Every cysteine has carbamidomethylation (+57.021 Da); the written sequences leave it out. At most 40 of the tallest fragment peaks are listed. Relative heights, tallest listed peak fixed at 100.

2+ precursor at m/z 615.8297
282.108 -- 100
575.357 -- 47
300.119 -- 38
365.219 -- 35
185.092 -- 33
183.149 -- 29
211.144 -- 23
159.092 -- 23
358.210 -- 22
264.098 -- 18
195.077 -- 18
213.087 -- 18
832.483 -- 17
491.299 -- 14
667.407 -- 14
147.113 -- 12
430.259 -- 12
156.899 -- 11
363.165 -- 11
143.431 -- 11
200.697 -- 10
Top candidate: DPSVWAPIFAK (prob. 99%)
Mods: none; Calculated monoisotopic mass: 1229.6445 Da; Precursor error: +0.3 ppm; Explained intensity: 73%; Protein match: Uncharacterized protein (PROFUN_08292, A0A2P6NK07); Protein positions: 261-271; Organism: Planoprotostelium fungivorum; Measured neutral mass: 1229.645 Da; Order not shown by the fragments: D1-P2, V4-A6, P7-I8, F9-A10
Annotation:
282.108 -- 100 [b3-18]
575.357 -- 47 [y5]
300.119 -- 38 [b3]
365.219 -- 35 [y3]
185.092 -- 33 [a2]
183.149 -- 29 [internal PI-28]
211.144 -- 23 [internal PI]
159.092 -- 23 [imm. W]
358.210 -- 22 [unknown]
264.098 -- 18 [unknown]
195.077 -- 18 [b2-18]
213.087 -- 18 [b2]
832.483 -- 17 [unknown]
491.299 -- 14 [unknown]
667.407 -- 14 [unknown]
147.113 -- 12 [y1]
430.259 -- 12 [unknown]
156.899 -- 11 [unknown]
363.165 -- 11 [unknown]
143.431 -- 11 [unknown]
200.697 -- 10 [unknown]

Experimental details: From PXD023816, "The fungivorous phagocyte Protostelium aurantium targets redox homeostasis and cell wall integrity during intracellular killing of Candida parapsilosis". Species in the dataset: Lodderomyces parapsilosis and Planoprotostelium fungivorum. The study examines how the fungivorous amoeba Protostelium aurantium kills the pathogenic yeast Candida parapsilosis. Intracellular vesicles (cytoplasmic granules) of amoebae fed on C. parapsilosis were isolated, acid-extracted and analysed by proteomics to identify fungolytic vesicular proteins. Conditions of this sample: material: amoeba trophozoite cytoplasmic granules; medium: 2 mM phosphate buffer with Candida parapsilosis as food; extract: 2% acetic acid extract of membrane pellet, 10 kDa concentrated. Peptides were generated by digestion with trypsin. These spectra were measured on Q Exactive HF.